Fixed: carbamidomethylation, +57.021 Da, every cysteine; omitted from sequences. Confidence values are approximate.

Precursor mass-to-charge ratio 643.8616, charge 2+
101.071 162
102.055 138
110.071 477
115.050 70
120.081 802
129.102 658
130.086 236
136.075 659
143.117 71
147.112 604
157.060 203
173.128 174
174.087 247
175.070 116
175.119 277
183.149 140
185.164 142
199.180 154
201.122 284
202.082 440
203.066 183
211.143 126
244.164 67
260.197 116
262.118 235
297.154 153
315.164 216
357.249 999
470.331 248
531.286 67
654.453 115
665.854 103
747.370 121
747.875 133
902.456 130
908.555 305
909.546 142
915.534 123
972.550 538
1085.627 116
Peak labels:
147.112,y(1) +K
260.197,y(2) +L
357.249,y(3) +P
470.331,y(4) +L
654.453,y(6) +AL
915.534,y(8) +NM(+15.99)
972.550,y(9) +G
1085.627,y(10) +L
202.082,b(2) +NS
315.164,b(3) +L
129.102,y(1)-H2O
130.086,y(1)-NH3
908.555,y(9)-CH4SO
297.154,b(3)-H2O
174.087,a(2)
173.128,int. SL-CO
183.149,int. LP-CO
201.122,int. SL
211.143,int. LP
Candidate: NSLGNM(+15.99)ALLPLK (confidence 0.99)
Chemical formula: C56H99N15O17S
Precursor error: +1.7 ppm
Explained intensity: 57%
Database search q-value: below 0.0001
Organism: Nasonia vitripennis
Observed mass: 1285.709 Da

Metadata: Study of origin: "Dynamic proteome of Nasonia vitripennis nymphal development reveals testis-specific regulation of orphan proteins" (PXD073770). Organism of origin: Nasonia vitripennis. Peptides were produced with trypsin as the protease. Data were collected on Q Exactive HF.